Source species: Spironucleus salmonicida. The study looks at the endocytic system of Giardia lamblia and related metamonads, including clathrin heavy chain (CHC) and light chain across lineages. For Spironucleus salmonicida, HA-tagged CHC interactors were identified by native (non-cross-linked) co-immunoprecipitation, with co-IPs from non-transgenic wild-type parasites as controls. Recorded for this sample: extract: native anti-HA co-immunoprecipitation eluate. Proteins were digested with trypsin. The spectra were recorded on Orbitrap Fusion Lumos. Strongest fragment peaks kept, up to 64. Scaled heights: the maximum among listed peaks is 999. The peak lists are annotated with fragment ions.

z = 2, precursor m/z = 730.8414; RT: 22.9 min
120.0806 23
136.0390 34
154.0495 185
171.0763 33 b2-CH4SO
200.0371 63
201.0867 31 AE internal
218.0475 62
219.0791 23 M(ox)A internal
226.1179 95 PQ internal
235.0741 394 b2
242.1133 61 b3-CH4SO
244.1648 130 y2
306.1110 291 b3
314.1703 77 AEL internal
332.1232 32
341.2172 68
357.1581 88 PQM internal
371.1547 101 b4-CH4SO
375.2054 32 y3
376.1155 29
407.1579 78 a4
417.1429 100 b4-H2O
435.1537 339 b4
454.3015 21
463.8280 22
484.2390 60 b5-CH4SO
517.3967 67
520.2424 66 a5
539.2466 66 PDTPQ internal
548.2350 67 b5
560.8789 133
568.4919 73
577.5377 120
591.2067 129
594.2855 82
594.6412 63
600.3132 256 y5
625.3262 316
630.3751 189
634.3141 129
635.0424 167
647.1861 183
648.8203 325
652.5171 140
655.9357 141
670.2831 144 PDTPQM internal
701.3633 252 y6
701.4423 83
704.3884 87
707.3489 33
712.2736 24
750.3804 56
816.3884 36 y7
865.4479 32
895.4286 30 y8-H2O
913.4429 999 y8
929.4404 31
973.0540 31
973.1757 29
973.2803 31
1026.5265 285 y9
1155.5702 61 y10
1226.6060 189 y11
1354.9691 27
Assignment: SM(ox)AELPDTPQMPK
Confidence: firm, 99%
Not ruled out: none
Mods: oxidation on M2 | Calculated mass: 1459.6687 Da | Error: -0.3 ppm | Matched intensity: 57% | Bond coverage: 9 of 12 | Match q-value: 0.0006 | Protein's organism: Spironucleus salmonicida | Precursor neutral mass: 1459.668 Da | Order not fixed by the main ion series: S1-M2, P9-Q10, P12-K13